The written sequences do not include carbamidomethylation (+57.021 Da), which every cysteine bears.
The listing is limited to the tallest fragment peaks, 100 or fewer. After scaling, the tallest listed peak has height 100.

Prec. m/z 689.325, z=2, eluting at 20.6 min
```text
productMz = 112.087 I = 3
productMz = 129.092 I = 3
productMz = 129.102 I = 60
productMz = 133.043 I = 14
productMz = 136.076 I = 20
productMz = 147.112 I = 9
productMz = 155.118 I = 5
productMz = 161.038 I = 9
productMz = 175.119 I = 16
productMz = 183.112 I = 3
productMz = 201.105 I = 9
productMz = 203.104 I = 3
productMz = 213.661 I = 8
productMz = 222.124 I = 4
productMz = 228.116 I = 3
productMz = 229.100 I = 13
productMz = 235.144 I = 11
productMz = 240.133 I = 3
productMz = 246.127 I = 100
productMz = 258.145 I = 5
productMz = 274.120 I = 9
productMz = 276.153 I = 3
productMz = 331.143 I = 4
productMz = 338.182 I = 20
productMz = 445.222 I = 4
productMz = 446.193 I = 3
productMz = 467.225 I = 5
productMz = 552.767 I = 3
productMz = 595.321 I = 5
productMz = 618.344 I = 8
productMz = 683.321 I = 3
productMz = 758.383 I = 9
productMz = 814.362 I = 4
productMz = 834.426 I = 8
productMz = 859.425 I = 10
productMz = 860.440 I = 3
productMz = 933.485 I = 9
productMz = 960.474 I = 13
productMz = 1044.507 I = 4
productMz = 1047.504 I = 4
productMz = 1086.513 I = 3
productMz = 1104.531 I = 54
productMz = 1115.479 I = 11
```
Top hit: CIGSTTYKEYR (0.99)
Modified residues: only the fixed ones
Intensity explained: 61%
Cleavages seen: 9 of 10
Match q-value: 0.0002
Measured neutral mass: 1376.635 Da
Residues whose order the peaks leave open: C1-I2
Marked peaks: a2 at 246.127 | y9 at 1104.531 | Y immonium at 136.076 | y2 at 338.182 | y1 at 175.119 | a1 at 133.043 | y7 at 960.474 | y6 at 859.425 | y5 at 758.383 | b2 at 274.120 | y4 at 595.321 | y3 at 467.225 | int KE at 258.145 | b3 at 331.143 | y8 at 1047.504 | int KE-H2O at 240.133 | int TT at 203.104 | y9-H2O at 1086.513 | y9²⁺ at 552.767 | R-NH3 immonium at 112.087

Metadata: The analysed material came from Hyphomicrobium sp. MC8b. Experimental condition: strain: MC8b; material: cells; medium: mineral minimal medium; time: exponential phase; genome: PRJEB40967. Cleavage enzyme: trypsin. Measured on Q Exactive HF.